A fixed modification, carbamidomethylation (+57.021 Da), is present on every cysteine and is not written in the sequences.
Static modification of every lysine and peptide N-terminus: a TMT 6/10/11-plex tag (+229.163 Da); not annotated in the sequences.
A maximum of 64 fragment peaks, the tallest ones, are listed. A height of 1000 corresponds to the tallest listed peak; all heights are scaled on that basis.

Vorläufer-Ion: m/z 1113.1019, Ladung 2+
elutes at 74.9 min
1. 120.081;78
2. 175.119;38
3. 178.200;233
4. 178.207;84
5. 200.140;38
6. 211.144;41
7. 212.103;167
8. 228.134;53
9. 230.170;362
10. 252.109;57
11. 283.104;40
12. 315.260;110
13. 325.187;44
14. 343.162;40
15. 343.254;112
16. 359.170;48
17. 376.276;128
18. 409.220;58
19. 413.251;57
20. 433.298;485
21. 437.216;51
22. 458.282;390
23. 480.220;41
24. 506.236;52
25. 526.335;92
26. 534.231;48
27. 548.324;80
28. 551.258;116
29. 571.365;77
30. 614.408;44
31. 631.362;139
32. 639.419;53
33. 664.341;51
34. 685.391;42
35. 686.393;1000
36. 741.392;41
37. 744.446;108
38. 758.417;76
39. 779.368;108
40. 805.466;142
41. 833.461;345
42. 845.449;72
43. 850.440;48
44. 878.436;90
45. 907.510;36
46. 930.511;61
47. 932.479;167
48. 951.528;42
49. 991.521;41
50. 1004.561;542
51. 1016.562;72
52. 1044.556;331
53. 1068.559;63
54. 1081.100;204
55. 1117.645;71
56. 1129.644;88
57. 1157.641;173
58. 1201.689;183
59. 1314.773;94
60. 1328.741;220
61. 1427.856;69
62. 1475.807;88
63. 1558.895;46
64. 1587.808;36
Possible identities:
- LDLDFPNLPYLM[+15.9949]DGK	99%
Modified residues: oxidation on M12
Chemical formula: C97[13C]8H163N19[15N]2O29S
Matched intensity: 72%
Protein match: Glutathione S-transferase Mu 5 (Gstm5, P48774)
Location: 56-70
Protein's organism: Mus musculus
Order not shown by the fragments: P9-M12
Peak identities:
1. 120.081;78 <immonium F>
2. 175.119;38 <none>
3. 178.200;233 <none>
4. 178.207;84 <none>
5. 200.140;38 <int(NL-CO)>
6. 211.144;41 <int(LP)>
7. 212.103;167 <int(PN)>
8. 228.134;53 <int(NL)>
9. 230.170;362 <intact tag>
10. 252.109;57 <none>
11. 283.104;40 <none>
12. 315.260;110 <a1>
13. 325.187;44 <int(PNL)>
14. 343.162;40 <none>
15. 343.254;112 <b1>
16. 359.170;48 <int(FPN)>
17. 376.276;128 <y1>
18. 409.220;58 <none>
19. 413.251;57 <none>
20. 433.298;485 <y2>
21. 437.216;51 <none>
22. 458.282;390 <b2>
23. 480.220;41 <none>
24. 506.236;52 <none>
25. 526.335;92 <none>
26. 534.231;48 <none>
27. 548.324;80 <y3>
28. 551.258;116 <none>
29. 571.365;77 <b3>
30. 614.408;44 <none>
31. 631.362;139 <y4-CH4SO>
32. 639.419;53 <none>
33. 664.341;51 <none>
34. 685.391;42 <none>
35. 686.393;1000 <b4>
36. 741.392;41 <none>
37. 744.446;108 <y5-CH4SO>
38. 758.417;76 <none>
39. 779.368;108 <none>
40. 805.466;142 <a5>
41. 833.461;345 <b5>
42. 845.449;72 <none>
43. 850.440;48 <none>
44. 878.436;90 <none>
45. 907.510;36 <y6-CH4SO>
46. 930.511;61 <b6>
47. 932.479;167 <none>
48. 951.528;42 <none>
49. 991.521;41 <none>
50. 1004.561;542 <y7-CH4SO>
51. 1016.562;72 <a7>
52. 1044.556;331 <b7>
53. 1068.559;63 <y7>
54. 1081.100;204 <precursor-CH4SO^2+>
55. 1117.645;71 <y8-CH4SO>
56. 1129.644;88 <a8>
57. 1157.641;173 <b8>
58. 1201.689;183 <none>
59. 1314.773;94 <none>
60. 1328.741;220 <y10-CH4SO>
61. 1427.856;69 <none>
62. 1475.807;88 <y11-CH4SO>
63. 1558.895;46 <none>
64. 1587.808;36 <none>

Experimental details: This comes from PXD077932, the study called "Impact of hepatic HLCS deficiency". Species: Mus musculus. Experimental condition: run type: fraction series; material: liver; genotype: Hlcs floxed; time: 24 h fasted; tmt mix: eGFP-injected control and iCre-injected Hlcs liver knockout; fraction: 9. Enzyme: trypsin. Mass spectrometer Orbitrap Fusion Lumos, fragmentation HCD.